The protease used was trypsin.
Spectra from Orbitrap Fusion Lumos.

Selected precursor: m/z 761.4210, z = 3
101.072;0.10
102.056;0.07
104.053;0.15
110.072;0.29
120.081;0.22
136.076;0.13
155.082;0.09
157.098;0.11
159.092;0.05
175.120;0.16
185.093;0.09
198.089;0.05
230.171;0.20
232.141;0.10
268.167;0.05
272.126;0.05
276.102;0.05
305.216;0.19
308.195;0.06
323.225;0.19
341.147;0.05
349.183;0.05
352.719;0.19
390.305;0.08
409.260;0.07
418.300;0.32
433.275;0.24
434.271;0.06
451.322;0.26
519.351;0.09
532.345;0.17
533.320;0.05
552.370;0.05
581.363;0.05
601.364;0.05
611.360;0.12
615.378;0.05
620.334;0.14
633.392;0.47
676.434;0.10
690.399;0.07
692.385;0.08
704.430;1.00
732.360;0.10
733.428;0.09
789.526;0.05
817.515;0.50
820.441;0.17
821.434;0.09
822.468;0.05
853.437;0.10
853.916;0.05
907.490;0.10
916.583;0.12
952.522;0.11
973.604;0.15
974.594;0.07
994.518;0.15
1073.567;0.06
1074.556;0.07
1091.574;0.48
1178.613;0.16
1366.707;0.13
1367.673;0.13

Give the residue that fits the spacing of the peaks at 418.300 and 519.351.
Gap 101.051: threonine (T), residue mass 101.048.

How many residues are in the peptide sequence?
Number of residues: 20.

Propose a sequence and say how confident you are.
(+304.21)-LTNALVGMSPSSSLSALSSR - 99%

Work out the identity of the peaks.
{"M immonium": 104.05, "int(VG)": 157.10, "y1": 175.12, "int(SP)": 185.09, "int(SPS)": 272.13, "int(GMS)": 276.10, "tag ion": 305.22, "y3": 349.18, "a1": 390.31, "b1": 418.30, "b2": 519.35, "b3-H2O": 615.38, "y6": 620.33, "b3": 633.39, "a4": 676.43, "b4": 704.43, "y7": 733.43, "b5": 817.52, "y9": 907.49, "b6": 916.58, "b7": 973.60, "y10": 994.52, "y11-H2O": 1073.57, "y11-NH3": 1074.56, "y11": 1091.57, "y12": 1178.61}

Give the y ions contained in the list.
y1, y3, y6, y7, y9, y10, y11 and y12.